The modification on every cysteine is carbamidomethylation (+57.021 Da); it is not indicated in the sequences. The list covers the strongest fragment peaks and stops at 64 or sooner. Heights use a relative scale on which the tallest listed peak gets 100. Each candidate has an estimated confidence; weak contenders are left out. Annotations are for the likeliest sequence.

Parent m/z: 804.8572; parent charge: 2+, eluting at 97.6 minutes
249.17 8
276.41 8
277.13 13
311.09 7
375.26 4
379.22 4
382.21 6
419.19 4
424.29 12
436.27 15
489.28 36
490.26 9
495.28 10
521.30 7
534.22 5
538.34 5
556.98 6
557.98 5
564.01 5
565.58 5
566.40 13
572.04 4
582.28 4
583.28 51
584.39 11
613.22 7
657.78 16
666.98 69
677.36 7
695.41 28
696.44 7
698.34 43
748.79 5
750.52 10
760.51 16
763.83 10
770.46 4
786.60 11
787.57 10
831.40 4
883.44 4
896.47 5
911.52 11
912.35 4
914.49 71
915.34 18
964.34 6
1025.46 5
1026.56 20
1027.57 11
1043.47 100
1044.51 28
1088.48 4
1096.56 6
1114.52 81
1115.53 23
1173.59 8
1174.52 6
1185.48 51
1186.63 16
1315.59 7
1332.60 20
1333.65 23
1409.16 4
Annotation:
* 249.17 = a2
* 276.41 = y2
* 277.13 = b2
* 419.19 = y3-NH3
* 424.29 = b3
* 436.27 = y3
* 495.28 = b4
* 538.34 = a5
* 566.40 = b5
* 583.28 = y4
* 584.39 = y4 isotope
* 666.98 = y11^2
* 677.36 = b6-H2O
* 695.41 = b6
* 696.44 = b6 isotope
* 698.34 = y5
* 883.44 = a8
* 896.47 = y7-H2O
* 911.52 = b8
* 912.35 = b8 isotope
* 914.49 = y7
* 915.34 = y7 isotope
* 1025.46 = y8-H2O
* 1026.56 = b9
* 1027.57 = b9 isotope
* 1043.47 = y8
* 1044.51 = y8 isotope
* 1096.56 = y9-H2O
* 1114.52 = y9
* 1115.53 = y9 isotope
* 1173.59 = b10
* 1174.52 = b10 isotope
* 1185.48 = y10
* 1186.63 = y10 isotope
* 1332.60 = y11
* 1333.65 = b11
Proposed peptide: IYFAAEDTDFCTR
ID confidence: 99%
Modifications: only the fixed ones
Calculated mass: 1607.6926 Da
Precursor error: +4.5 ppm
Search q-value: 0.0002
Measured neutral mass: 1607.700 Da

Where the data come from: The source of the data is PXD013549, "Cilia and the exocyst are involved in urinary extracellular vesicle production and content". Organism: Canis lupus familiaris. Cleavage enzyme: trypsin. Recorded on LTQ Orbitrap Elite. MS2 resolution: low (0.5 m/z tolerance).